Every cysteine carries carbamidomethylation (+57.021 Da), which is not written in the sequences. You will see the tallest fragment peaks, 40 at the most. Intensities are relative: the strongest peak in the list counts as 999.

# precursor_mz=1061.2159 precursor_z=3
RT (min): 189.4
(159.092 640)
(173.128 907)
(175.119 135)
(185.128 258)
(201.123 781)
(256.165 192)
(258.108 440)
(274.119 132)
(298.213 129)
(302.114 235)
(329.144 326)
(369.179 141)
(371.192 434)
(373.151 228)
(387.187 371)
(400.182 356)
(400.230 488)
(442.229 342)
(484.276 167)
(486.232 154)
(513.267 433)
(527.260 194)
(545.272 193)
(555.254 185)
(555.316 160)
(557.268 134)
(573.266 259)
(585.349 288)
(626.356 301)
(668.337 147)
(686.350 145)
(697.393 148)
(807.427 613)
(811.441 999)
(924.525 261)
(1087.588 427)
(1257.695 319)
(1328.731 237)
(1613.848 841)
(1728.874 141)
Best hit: SLADWLAADAAILAADPGMAGIYLPEGKPQR 90%
Chemical formula: C143H225N37O43S
Theoretical neutral mass: 3180.6278 Da
Precursor mass error: -0.6 ppm
Matched intensity: 83%
Bond coverage: 14 of 30
Source protein: Glutathione hydrolase proenzyme (ggt_1, A0ABR4RG73)
Species: Bordetella bronchiseptica
Fragment ions: y1+ at 175.119, y3+ at 400.230, y5+ at 585.349, y7+ at 811.441, y8+ at 924.525, y9+ at 1087.588, y11+ at 1257.695, y12+ at 1328.731, y15+ at 1613.848, y15++ at 807.427, y16+ at 1728.874, b2+ at 201.123, b4+ at 387.187, b5+ at 573.266, b6+ at 686.350, b4-H2O+ at 369.179, b5-H2O+ at 555.254, b6-H2O+ at 668.337, a2+ at 173.128, a5+ at 545.272, int. LA at 185.128, int. LAA at 256.165, int. AAD at 258.108, int. DW-CO at 274.119, int. AIL at 298.213, int. DW at 302.114, int. AADA at 329.144, int. LAAD at 371.192, int. ADW at 373.151, int. LADW at 486.232, imm. W at 159.092

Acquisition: The biological source of the sample is Bordetella bronchiseptica. The study examines how Bordetella species cope with copper excess. Bacteria grown in Stainer-Scholte medium with or without 2 mM CuSO4 were analysed by shotgun proteomics of soluble and insoluble fractions to find copper-induced proteins. Proteins were subjected to digestion with trypsin. These spectra were measured on Q Exactive.